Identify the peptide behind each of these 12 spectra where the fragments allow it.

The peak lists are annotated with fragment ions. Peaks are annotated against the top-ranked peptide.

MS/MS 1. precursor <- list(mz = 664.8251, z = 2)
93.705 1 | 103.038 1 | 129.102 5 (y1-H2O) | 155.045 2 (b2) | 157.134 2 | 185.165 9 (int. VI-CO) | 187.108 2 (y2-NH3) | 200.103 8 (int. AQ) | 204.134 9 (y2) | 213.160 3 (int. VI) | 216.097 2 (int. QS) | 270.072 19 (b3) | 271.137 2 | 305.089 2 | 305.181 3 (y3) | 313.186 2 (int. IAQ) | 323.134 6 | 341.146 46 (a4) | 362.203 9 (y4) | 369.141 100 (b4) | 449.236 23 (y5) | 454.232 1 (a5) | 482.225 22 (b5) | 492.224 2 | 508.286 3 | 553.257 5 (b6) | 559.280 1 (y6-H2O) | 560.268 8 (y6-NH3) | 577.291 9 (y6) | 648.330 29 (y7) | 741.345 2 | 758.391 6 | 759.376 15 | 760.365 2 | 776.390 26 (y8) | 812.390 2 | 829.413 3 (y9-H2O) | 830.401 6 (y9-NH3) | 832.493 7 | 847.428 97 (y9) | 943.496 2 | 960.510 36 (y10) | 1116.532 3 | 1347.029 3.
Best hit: GN(-nh3)DVIAQAQSGTGK (moderate)

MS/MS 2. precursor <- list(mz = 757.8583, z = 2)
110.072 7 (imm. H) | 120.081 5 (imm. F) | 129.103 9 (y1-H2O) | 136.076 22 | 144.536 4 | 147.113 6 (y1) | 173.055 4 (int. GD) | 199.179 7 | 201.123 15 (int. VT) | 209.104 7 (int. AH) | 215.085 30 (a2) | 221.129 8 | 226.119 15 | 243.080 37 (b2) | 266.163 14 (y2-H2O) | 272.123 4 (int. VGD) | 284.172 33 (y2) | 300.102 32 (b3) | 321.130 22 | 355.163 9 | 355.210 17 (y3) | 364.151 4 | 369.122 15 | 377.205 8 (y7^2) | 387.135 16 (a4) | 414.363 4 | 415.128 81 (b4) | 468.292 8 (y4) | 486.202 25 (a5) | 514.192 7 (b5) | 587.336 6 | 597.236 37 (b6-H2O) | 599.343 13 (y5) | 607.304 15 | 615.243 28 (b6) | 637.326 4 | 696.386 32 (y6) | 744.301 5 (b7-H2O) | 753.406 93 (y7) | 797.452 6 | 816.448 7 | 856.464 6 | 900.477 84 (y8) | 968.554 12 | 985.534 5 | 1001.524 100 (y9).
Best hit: C(pyrocam)VGDVTFGPMLAHK (moderate)

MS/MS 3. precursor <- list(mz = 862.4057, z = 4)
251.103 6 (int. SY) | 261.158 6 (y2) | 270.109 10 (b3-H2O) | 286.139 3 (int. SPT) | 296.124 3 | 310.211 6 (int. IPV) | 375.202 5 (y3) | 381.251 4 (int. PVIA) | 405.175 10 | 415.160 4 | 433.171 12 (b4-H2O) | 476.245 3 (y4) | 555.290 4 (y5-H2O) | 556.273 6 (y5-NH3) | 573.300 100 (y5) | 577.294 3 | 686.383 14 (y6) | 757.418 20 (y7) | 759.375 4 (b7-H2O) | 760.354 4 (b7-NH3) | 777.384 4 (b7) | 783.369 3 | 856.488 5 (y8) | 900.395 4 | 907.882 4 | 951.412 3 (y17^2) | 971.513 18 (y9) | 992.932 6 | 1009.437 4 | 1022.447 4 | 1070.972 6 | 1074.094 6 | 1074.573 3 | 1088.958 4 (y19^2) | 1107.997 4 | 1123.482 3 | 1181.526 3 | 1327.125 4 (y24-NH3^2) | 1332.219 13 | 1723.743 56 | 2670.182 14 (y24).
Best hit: EASYVNIPVIALC(cam)DTDSPTEYVDVAIPTNNK and a calcium ion in place of two protons (+37.947 Da), position not fixed by the fragments (weak)

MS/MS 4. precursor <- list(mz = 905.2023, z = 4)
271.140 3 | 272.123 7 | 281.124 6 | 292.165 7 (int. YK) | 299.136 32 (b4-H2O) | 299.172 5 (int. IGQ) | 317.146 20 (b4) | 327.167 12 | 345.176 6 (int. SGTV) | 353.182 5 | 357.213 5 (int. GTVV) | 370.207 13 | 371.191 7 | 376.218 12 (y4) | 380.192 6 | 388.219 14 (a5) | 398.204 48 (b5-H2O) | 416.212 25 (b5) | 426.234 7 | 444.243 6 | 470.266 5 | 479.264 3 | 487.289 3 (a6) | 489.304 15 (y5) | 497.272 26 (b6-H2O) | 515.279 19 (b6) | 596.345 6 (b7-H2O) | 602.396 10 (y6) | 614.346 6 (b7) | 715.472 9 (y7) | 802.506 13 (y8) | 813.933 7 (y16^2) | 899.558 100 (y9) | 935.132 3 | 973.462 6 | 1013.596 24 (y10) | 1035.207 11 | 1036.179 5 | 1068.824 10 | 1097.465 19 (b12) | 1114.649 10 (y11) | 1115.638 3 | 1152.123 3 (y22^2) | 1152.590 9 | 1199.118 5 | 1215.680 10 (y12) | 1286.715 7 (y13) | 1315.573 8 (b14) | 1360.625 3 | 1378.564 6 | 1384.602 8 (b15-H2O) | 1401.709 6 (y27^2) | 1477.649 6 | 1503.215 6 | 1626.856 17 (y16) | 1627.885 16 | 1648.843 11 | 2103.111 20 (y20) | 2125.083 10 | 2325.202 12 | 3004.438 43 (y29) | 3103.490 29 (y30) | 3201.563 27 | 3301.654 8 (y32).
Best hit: ASGTVVVSDSGDFASIGQYKPQDATTNPSLILAASK plus a sodium ion in place of a proton (+21.982 Da), site not determined (strong)

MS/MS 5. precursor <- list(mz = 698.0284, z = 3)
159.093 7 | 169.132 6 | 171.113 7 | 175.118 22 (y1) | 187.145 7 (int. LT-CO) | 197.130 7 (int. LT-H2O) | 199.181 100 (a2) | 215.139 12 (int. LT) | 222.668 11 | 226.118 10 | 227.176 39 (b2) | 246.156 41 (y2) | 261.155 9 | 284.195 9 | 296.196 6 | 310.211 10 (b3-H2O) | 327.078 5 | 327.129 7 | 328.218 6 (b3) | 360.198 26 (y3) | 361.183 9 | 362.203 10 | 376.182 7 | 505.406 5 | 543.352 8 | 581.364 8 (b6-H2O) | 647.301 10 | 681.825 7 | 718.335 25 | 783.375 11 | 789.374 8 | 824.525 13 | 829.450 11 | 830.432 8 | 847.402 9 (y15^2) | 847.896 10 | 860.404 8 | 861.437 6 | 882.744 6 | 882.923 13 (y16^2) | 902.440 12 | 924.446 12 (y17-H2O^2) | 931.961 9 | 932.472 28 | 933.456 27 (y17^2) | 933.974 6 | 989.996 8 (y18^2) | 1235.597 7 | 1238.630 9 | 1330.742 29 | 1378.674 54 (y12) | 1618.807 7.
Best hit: ILTATVDNANVLLQIDNAR, carrying a calcium ion in place of two protons (+37.947 Da) at an undetermined site (weak)

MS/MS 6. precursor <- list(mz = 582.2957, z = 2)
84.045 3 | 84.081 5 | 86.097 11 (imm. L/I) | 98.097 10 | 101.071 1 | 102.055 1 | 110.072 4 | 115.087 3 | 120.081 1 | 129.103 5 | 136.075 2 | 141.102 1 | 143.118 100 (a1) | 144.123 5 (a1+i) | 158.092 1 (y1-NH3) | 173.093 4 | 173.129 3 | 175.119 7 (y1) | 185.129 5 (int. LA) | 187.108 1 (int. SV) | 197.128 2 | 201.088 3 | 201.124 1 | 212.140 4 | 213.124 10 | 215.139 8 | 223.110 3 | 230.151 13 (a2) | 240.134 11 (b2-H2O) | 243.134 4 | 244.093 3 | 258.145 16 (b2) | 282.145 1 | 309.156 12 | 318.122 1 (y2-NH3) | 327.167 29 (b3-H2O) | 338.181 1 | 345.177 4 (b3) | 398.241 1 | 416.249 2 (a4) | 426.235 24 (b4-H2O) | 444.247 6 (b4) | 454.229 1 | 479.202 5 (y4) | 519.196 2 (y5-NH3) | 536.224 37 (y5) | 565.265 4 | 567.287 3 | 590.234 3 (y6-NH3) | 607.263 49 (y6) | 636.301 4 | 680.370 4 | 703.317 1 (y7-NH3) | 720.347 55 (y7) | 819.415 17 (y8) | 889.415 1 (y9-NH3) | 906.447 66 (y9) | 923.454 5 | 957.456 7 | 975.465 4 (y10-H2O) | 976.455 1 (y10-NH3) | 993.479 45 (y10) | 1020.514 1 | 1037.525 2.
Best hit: (cam)-ISSVLAGGSC(cam)R (strong)
Precursor error: +0.3 ppm; Matched intensity: 80%

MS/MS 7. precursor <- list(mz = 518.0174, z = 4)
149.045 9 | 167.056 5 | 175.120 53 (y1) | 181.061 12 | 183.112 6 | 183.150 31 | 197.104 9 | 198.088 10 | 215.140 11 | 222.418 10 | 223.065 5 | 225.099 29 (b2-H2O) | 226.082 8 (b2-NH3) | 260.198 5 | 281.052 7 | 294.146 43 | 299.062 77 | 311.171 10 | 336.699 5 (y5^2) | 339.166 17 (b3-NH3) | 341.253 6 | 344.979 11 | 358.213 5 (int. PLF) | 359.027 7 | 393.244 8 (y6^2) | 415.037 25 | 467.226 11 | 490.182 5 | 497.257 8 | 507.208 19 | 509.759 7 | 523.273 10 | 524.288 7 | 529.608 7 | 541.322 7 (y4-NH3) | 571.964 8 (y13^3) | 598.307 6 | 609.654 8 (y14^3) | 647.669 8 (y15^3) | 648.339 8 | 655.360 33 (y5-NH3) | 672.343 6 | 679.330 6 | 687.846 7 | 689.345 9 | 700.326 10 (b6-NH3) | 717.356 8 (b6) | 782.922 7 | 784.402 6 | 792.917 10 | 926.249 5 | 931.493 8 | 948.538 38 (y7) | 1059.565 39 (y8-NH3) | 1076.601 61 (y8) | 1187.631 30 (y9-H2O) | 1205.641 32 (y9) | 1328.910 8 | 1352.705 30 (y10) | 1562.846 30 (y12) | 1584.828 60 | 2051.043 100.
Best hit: QNLEPLFEQYINNLRR and a sodium ion in place of a proton (+21.982 Da), position not fixed by the fragments (strong)

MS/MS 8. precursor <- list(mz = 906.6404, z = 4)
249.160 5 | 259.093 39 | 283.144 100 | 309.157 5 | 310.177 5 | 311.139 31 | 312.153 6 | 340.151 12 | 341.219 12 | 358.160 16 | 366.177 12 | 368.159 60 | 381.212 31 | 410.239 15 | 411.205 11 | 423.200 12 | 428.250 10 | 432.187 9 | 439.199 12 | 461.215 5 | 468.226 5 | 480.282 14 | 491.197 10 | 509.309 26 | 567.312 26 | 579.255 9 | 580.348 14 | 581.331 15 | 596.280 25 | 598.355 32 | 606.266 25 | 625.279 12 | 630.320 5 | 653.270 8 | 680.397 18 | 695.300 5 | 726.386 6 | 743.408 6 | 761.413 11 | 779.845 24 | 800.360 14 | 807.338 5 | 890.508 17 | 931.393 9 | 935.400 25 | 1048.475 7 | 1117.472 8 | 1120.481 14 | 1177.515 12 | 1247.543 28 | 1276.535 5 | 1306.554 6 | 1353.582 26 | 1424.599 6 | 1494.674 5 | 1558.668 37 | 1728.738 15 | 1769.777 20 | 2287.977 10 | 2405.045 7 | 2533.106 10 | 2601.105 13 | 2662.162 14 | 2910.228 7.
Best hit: no reliable match

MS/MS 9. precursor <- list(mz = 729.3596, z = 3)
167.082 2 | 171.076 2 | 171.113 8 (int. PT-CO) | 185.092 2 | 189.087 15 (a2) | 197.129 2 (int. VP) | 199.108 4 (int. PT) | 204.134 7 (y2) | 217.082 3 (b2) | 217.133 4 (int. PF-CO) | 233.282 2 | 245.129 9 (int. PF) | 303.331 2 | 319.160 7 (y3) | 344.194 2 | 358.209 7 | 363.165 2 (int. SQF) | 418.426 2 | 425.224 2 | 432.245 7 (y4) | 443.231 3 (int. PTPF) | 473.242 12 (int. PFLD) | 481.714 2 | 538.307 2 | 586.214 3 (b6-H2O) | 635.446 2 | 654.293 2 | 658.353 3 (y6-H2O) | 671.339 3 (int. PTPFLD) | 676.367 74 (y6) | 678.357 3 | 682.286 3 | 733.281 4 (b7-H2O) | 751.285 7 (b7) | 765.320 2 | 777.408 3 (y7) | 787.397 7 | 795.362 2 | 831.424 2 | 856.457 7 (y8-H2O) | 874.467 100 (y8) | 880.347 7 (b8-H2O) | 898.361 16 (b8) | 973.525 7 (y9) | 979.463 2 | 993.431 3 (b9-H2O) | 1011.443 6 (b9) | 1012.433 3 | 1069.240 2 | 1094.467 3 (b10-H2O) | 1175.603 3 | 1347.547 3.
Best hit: DTN(deam)GSQFFITTVPTPFLDGK (very strong)
Precursor error: -0.4 ppm; Matched intensity: 84%

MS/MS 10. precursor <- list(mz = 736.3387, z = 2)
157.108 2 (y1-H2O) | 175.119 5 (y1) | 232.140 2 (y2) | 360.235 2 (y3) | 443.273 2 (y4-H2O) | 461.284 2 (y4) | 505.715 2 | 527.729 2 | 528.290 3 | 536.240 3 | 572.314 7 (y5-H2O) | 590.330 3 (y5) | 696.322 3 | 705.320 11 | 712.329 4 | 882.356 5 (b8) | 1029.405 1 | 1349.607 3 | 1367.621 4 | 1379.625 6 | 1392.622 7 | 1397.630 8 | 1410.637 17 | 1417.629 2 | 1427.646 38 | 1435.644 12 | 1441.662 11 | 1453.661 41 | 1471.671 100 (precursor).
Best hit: ASLENSLEETKGR with a calcium ion in place of two protons (+37.947 Da) (unlocalised) (weak)

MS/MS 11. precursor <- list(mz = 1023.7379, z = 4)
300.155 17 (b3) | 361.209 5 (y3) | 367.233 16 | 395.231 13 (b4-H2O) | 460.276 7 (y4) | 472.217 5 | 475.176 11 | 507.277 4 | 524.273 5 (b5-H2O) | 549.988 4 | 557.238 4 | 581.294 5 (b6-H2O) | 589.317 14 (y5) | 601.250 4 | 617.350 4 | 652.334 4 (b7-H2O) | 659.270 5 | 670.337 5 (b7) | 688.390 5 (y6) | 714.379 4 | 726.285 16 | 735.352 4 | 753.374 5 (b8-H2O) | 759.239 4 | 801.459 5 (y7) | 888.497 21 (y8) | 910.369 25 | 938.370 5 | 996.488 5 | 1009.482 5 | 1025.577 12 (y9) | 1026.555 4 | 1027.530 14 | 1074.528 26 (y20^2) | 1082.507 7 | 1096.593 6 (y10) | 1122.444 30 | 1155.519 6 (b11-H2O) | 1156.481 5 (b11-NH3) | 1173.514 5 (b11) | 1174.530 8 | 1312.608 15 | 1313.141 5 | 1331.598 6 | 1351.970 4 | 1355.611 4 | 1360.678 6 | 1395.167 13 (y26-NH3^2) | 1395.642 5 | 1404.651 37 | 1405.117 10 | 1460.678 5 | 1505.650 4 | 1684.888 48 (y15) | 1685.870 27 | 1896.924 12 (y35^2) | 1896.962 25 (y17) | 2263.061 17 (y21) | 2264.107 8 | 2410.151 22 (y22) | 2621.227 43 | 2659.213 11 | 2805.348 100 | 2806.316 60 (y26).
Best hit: ELGLEGATQNC(cam)IPSPDFN(deam)GGHPDPNLTYAHSLVEVVDK (moderate); alternatively ELGLEGATQNC(cam)IPSPDFNGGHPDPNLTYAHSLVEVVDK via the M+1 peak (very weak)
A deamidated peptide is hard to tell from a heavier isotope of the unmodified one.

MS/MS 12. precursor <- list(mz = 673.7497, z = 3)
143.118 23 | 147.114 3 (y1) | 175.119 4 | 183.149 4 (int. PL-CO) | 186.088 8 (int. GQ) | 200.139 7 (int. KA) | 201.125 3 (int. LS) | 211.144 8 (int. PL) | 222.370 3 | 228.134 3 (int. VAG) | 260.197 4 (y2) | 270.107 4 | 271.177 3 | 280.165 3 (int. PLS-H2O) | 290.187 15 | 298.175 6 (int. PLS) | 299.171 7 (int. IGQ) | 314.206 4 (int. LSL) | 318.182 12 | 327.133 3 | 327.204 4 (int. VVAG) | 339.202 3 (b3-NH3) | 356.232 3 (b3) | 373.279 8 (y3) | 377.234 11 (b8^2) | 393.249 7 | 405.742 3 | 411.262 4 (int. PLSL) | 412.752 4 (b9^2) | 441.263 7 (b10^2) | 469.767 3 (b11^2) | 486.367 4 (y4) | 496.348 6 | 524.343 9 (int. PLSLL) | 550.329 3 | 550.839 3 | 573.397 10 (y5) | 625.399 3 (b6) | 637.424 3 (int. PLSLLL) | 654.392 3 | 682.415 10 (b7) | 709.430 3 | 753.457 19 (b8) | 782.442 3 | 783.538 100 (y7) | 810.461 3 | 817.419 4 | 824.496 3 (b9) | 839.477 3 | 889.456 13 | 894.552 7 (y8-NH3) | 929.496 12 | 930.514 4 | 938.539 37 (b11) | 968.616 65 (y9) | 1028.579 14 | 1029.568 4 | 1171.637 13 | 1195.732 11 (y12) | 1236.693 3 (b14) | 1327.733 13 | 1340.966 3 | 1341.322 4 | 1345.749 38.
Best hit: (cam)-VKAVVAGAAGGIGQPLSLLLK (weak); alternatively VK(cam)AVVAGAAGGIGQPLSLLLK (very weak)
Localization is not certain.

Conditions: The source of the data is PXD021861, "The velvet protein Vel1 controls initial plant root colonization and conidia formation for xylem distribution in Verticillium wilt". organism=Verticillium dahliae JR2. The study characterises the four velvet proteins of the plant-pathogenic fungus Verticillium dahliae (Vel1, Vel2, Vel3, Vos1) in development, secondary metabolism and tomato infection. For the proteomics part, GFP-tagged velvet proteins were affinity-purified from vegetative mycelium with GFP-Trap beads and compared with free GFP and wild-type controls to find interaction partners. Mycelium grown 72 h in potato dextrose medium; lysate GFP-Trap pull-down, glycine elution, chloroform-methanol precipitation, RapiGest, trypsin digestion, StageTip cleanup; nanoLC on PepMap C18 50 cm column, Q Exactive HF, HCD, label-free quantification. The proteins had been digested by trypsin. The spectra were recorded on Q Exactive HF. Processing: isotope clusters collapsed and converted to charge 1; other peaks left as measured.